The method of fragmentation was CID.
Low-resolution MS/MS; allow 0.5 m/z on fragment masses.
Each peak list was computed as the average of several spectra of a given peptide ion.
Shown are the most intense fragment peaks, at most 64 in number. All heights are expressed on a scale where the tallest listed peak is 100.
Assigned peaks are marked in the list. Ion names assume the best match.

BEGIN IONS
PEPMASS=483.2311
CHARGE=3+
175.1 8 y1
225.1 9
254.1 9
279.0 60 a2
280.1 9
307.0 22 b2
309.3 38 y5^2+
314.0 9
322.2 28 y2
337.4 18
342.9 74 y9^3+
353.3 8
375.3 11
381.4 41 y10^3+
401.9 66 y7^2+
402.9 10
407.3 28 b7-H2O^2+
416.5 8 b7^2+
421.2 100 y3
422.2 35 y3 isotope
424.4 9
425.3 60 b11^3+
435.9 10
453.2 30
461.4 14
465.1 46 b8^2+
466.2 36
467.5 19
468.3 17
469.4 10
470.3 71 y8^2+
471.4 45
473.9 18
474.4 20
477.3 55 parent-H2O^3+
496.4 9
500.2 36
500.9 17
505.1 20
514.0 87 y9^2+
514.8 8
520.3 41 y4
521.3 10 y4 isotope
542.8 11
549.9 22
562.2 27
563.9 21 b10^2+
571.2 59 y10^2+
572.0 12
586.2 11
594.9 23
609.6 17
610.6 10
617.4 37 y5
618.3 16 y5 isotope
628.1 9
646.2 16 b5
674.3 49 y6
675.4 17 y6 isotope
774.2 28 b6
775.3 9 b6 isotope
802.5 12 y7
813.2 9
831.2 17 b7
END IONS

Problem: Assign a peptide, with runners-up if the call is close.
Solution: C[Pyro-carbamidomethyl]YDSHKGPVVFR - high

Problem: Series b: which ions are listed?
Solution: b2, b5, b6, b7, b8, b10 and b11.

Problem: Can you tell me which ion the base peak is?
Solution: m/z 421.2, ion y3, the last 3 residues (VFR), charge 1+.

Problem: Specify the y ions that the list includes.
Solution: y1, y2, y3, y4, y5, y6, y7, y8, y9 and y10.